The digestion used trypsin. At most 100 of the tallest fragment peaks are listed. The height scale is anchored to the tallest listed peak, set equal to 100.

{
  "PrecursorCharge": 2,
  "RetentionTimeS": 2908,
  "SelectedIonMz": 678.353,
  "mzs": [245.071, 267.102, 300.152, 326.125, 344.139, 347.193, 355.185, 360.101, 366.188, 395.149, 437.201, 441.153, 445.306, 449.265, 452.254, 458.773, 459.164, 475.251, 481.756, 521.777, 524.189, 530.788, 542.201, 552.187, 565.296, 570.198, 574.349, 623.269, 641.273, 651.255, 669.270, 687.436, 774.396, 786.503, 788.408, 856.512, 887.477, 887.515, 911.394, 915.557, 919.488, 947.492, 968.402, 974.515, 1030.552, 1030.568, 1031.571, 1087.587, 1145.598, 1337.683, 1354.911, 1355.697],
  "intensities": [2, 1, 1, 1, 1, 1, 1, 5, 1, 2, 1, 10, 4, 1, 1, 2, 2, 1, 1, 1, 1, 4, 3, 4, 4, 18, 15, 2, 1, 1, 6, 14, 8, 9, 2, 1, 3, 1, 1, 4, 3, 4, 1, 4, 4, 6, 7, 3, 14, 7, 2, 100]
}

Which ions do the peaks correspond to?
445.306 [y4] | 574.349 [y5 +E] | 687.436 [y6 +L] | 786.503 [y7 +V] | 915.557 [y8 +E] | 1030.568 [y9 +D] | 1145.598 [y10 +D] | 441.153 [b4] | 570.198 [b5 +E] | 669.270 [b6 +V] | 911.394 [b8 +LE] | 968.402 [b9 +G] | 449.265 [y8-H2O(2+)] | 552.187 [b5-H2O] | 651.255 [b6-H2O] | 542.201 [a5] | 641.273 [a6] | 1355.697 [p] | 300.152 [int(LEG)] | 360.101 [int(DDE)] | 1031.571 [y9 13C]

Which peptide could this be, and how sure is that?
- (pyro)-QVDDEVLEGLKK - 0.99

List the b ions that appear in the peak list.
b4, b5, b6, b8 and b9.